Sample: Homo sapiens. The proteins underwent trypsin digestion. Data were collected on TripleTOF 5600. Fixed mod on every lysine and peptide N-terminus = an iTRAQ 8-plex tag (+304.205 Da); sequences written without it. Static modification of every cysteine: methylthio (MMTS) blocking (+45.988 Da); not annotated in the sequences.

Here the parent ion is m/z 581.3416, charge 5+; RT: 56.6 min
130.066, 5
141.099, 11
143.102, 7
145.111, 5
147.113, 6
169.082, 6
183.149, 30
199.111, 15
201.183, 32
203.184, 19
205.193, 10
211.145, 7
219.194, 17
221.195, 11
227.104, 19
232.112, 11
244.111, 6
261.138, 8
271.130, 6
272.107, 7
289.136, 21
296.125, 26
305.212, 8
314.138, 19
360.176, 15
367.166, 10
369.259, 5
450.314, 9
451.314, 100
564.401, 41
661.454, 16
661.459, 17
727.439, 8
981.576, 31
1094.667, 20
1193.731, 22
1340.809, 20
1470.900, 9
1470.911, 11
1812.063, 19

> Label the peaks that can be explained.
305.212 → whole tag
369.259 → b1²⁺
451.314 → y1
564.401 → y2
661.454 → y3
727.439 → b7²⁺
981.576 → b3
1094.667 → b4
1193.731 → b5
1340.809 → b6

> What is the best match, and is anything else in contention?
KEDLVFIFWAPESAPLK 99%

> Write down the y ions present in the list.
y1, y2 and y3.

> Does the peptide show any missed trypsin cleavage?
Yes; the enzyme missed 1, after K1.

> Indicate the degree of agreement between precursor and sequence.
m/z calculated: 581.3427. Resulting error: -1.9 ppm.

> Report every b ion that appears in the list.
b1, b3, b4, b5, b6 and b7.